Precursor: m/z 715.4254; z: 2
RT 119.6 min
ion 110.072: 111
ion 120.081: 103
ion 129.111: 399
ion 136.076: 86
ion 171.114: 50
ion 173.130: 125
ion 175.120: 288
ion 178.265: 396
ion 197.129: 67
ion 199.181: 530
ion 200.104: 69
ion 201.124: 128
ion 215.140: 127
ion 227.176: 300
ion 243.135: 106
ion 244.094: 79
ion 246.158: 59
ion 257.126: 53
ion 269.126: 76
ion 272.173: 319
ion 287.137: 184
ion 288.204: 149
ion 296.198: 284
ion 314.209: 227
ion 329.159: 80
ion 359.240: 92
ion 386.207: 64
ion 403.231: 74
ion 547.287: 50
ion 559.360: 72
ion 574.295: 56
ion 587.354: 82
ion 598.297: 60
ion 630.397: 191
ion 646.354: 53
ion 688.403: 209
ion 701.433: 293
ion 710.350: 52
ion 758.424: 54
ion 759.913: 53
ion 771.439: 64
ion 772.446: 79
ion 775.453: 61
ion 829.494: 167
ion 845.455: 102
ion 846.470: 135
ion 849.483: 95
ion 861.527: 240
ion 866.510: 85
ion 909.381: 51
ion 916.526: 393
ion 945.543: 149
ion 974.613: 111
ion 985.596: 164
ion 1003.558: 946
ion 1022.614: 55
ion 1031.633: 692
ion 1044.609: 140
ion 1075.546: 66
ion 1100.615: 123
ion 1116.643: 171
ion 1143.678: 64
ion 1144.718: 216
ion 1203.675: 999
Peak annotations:
* 171.114 = int VA
* 173.130 = int IS-CO
* 175.120 = y1
* 199.181 = a2
* 200.104 = int QA
* 201.124 = int IS
* 227.176 = b2
* 269.126 = int SQA-H2O
* 287.137 = int SQA
* 288.204 = y2
* 296.198 = b3-H2O
* 314.209 = b3
* 359.240 = y3
* 559.360 = y5
* 630.397 = y6
* 701.433 = y7
* 829.494 = y8
* 916.526 = y9
* 1003.558 = y10
* 1116.643 = y11
* 1203.675 = y12
ID: IISISSQAATVALR
Probability correct: 99%
Modifications: none
Chemical formula: C62H112N18O20
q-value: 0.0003
Residues whose order the peaks leave open: T10-V11

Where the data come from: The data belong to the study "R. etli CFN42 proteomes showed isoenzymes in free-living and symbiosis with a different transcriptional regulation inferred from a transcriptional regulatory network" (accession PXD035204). Organism: Rhizobium etli CFN 42. Sample details: strain: CFN42; material: bacteroids from root nodules; setting: symbiosis with Phaseolus vulgaris; time: 18 days post-inoculation. Peptides were produced with trypsin as the protease. Spectra were recorded on LTQ using HCD fragmentation.